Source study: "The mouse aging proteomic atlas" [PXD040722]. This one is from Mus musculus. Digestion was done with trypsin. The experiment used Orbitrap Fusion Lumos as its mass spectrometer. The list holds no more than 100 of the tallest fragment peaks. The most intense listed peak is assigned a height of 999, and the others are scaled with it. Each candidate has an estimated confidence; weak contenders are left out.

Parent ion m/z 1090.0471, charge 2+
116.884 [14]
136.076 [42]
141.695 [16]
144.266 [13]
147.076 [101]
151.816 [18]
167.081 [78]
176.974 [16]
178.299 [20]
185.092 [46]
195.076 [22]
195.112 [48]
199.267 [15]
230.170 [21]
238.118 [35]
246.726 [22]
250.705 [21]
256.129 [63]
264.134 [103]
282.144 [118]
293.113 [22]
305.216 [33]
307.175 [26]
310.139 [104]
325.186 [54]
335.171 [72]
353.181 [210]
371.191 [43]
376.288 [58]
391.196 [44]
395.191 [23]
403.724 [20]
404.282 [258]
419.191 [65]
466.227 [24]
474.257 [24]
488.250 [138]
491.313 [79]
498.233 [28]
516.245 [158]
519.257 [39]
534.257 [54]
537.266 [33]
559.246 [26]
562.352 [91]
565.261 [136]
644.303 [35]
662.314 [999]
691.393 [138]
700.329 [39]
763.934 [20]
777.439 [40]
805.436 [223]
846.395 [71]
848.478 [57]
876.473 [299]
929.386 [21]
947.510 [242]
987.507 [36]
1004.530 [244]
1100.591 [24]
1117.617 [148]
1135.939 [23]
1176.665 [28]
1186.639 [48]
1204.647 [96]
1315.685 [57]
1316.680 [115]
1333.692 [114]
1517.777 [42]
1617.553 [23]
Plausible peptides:
  (tmtpro)-VSAENAAGLSEPSPPSAYQ, 99%
Molecular formula: C88[13C]7H148N22[15N]2O34 | Mass error: +1.4 ppm | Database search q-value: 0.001
Matched peaks:
y6	662.314
b6	876.473
b1	404.282
b8	1004.530
b7	947.510
b5	805.436
internal PPSA	353.181
internal PPSAY	516.245
b9	1117.617
b4	691.393
y5	565.261
internal PSP	282.144
b11	1333.692
y2	310.139
internal PSP-H2O	264.134
y1	147.076
b10	1204.647
b3	562.352
b2	491.313
internal PS-H2O	167.081
y8	846.395
internal PSAY	419.191
internal PSA	256.129
a1	376.288
a6	848.478
b11-H2O	1315.685
b10-H2O	1186.639
internal PP	195.112
internal PS	185.092
immonium Y	136.076
b13	1517.777
a5	777.439
b8-NH3	987.507
internal PSA-H2O	238.118
y6-H2O	644.303
internal PSPPSA	537.266
intact tag	305.216
internal PSPPS	466.227
b9-NH3	1100.591
y2-NH3	293.113